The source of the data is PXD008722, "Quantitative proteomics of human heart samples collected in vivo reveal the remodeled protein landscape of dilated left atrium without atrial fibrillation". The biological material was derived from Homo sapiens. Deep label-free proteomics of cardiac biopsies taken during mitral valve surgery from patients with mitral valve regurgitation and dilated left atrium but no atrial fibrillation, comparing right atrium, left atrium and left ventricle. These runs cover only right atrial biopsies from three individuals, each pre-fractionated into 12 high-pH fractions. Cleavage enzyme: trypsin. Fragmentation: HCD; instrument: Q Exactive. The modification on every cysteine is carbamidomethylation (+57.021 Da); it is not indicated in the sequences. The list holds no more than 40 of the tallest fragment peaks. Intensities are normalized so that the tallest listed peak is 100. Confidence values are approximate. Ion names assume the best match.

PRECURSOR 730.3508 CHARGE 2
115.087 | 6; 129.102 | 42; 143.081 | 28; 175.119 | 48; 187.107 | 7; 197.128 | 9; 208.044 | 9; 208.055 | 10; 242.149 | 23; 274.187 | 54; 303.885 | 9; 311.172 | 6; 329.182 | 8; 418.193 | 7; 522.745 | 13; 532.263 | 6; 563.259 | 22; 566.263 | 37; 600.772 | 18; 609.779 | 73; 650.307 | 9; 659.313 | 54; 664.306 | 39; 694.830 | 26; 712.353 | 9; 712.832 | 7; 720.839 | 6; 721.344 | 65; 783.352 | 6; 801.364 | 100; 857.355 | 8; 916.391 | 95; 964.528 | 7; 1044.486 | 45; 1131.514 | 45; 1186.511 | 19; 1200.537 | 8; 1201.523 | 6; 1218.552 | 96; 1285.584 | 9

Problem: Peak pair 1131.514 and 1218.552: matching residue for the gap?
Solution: The gap is 87.038, which matches serine (S), residue mass 87.032.

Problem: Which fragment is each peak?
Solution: y1 (175.119), y2 (274.187), y4 (563.259), y5 (664.306), y6 (801.364), y7 (916.391), y8 (1044.486), y8(2+) (522.745), y9 (1131.514), y9(2+) (566.263), y10 (1218.552), y10(2+) (609.779), y11(2+) (659.313), y12(2+) (694.830), b2 (143.081), b3 (242.149), b4 (329.182), b11 (1186.511), b12 (1285.584), y6-H2O (783.352), y10-H2O (1200.537), y10-NH3 (1201.523), y10-H2O(2+) (600.772), y11-H2O(2+) (650.307), b4-H2O (311.172), a2 (115.087), p-H2O(2+) (721.344), internal VS (187.107), internal SSKD (418.193)

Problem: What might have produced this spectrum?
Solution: AAVSSKDHTCEVR (99%)